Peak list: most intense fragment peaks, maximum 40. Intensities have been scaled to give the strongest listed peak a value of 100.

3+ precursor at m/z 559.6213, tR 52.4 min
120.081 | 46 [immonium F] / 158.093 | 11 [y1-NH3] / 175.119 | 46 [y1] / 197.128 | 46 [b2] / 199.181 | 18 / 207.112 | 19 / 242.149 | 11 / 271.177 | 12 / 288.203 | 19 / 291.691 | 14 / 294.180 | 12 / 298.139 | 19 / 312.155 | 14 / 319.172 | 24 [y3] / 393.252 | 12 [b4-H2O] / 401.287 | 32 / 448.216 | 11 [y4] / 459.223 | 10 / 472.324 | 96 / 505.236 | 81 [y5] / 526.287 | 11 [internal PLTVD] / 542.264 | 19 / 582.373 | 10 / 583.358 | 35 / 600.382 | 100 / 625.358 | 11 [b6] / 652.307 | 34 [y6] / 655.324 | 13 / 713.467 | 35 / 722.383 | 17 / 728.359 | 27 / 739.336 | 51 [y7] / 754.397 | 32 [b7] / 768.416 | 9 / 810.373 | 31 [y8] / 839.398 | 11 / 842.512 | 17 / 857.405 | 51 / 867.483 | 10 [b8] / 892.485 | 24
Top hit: VPLTVDEIASFGEGSR
Posterior probability: 99%
Next best: none
Elemental formula: C73H117N19O26
Calculated mass: 1675.8417 Da
Matched intensity: 42%
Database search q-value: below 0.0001
Protein: FYVE and coiled-coil domain-containing protein 1 (FYCO1, Q9BQS8)
Residues whose order the peaks leave open: V1-P2, L3-D6, G14-S15

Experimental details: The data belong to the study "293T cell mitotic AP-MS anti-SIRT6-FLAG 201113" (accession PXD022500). The sample was obtained from Homo sapiens. Paclitaxel-arrested 293T cells lysed, anti-FLAG immunoprecipitation, SDS-PAGE, in-gel tryptic digestion; nano-LC C18 120 min gradient, Q Exactive HF-X DDA, ion trap CID MS/MS; Sequest HT/Proteome Discoverer and SAINT scoring. Experimental condition: strain: HEK293T; material: cells; treatment: paclitaxel (mitotic arrest); time: mitosis; medium: DMEM with 10% fetal bovine serum; extract: anti-FLAG immunoprecipitation, in-gel digest. For digestion, trypsin was used. For these spectra the fragmentation method was HCD.